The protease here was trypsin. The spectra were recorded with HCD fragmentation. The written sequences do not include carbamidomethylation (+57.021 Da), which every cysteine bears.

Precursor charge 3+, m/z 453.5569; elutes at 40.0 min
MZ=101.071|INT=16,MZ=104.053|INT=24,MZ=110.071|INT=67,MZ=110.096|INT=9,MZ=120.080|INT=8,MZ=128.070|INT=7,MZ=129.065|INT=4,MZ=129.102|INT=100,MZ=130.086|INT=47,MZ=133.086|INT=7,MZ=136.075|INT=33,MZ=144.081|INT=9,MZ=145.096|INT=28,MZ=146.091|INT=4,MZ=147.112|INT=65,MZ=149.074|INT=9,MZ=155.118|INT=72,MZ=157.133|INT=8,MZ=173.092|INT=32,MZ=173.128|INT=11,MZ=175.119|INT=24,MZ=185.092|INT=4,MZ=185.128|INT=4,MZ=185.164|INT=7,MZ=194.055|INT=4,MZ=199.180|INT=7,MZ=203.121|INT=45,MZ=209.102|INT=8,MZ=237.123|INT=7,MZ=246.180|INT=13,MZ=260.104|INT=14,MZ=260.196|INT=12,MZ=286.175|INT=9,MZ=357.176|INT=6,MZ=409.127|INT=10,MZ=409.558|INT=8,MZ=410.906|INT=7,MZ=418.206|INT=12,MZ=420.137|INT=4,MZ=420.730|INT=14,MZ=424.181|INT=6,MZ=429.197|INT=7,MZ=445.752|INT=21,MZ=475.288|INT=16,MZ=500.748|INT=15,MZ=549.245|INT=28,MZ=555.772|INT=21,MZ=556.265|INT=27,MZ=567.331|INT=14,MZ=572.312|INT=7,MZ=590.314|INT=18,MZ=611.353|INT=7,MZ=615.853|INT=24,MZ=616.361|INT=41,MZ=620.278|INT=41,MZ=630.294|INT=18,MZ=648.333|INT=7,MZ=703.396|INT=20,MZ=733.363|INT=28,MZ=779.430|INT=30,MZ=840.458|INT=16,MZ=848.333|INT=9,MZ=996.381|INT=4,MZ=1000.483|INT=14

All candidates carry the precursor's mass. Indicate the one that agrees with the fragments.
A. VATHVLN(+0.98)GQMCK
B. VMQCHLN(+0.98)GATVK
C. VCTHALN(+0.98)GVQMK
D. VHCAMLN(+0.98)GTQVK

The answer is B, VMQCHLN(+0.98)GATVK. Matched b and y ions by option: 2 for A, 10 for B, 3 for C and 4 for D.

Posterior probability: 99%
Assigned peaks: 101.071 = immonium Q, 104.053 = immonium M, 110.071 = immonium H, 129.102 = y1-H2O, 130.086 = y1-NH3, 147.112 = y1, 203.121 = a2, 246.180 = y2, 357.176 = int LN(+0.98)GA, 420.137 = int MQC, 420.730 = y8++, 475.288 = y5, 500.748 = y9++, 555.772 = y10-H2O++, 556.265 = y10-NH3++, 590.314 = y6, 630.294 = y11++, 703.396 = y7, 840.458 = y8, 1000.483 = y9